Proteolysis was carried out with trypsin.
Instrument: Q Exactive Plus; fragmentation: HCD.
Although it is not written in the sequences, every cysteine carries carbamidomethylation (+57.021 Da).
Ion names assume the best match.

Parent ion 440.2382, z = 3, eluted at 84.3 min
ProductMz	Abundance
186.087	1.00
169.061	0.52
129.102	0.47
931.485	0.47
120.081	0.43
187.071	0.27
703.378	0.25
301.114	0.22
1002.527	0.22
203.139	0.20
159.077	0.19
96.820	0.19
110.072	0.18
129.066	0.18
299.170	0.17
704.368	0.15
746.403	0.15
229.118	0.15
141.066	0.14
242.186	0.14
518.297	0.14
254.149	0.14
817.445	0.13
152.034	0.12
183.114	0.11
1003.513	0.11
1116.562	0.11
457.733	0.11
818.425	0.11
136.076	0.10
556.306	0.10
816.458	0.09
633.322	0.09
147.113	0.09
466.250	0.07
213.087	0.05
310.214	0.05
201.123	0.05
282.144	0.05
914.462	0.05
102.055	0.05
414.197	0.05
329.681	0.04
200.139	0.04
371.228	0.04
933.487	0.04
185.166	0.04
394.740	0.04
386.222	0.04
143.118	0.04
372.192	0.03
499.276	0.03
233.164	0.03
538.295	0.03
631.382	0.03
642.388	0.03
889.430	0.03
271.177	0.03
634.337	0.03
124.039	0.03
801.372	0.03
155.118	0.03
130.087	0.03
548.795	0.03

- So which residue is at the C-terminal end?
  Alanine (A).

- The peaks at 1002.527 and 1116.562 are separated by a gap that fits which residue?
  Gap: 114.035 | Match: asparagine (N) | Residue mass: 114.043

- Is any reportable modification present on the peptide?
  None.

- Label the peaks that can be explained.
  203.139 (y_2 +LA), 186.087 (b_2 +GQ), 299.170 (b_3 +L), 556.306 (b_5 +KE), 703.378 (b_6 +F), 816.458 (b_7 +L), 931.485 (b_8 +D), 466.250 (b_8++), 1002.527 (b_9 +A), 1116.562 (b_10 +N), 1003.513 (y_9-NH3), 169.061 (b_2-NH3), 282.144 (b_3-NH3), 538.295 (b_5-H2O), 914.462 (b_8-NH3), 457.733 (b_8-NH3++), 271.177 (a_3), 159.077 (int(DA-CO)), 187.071 (int(DA)), 201.123 (int(LD-CO)), 229.118 (int(LD)), 242.186 (int(LK)), 301.114 (int(DAN)), 371.228 (int(LKE)), 414.197 (int(LDAN)), 518.297 (int(LKEF)), 102.055 (immonium E), 120.081 (immonium F)

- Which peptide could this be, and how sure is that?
  #1 GQLKEFLDANLA (99%)

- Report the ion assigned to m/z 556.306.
  That peak, m/z 556.306, is b_5: the first 5 residues (GQLKE), charge 1+.

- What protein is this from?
  Thioredoxin 1 (trxA, P0AA27), residues 98 to 109.

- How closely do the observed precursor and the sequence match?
  The calculated m/z comes out at 440.2382, for an error of -0.1 ppm.

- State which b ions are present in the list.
  b2, b3, b5, b6, b7, b8, b9 and b10.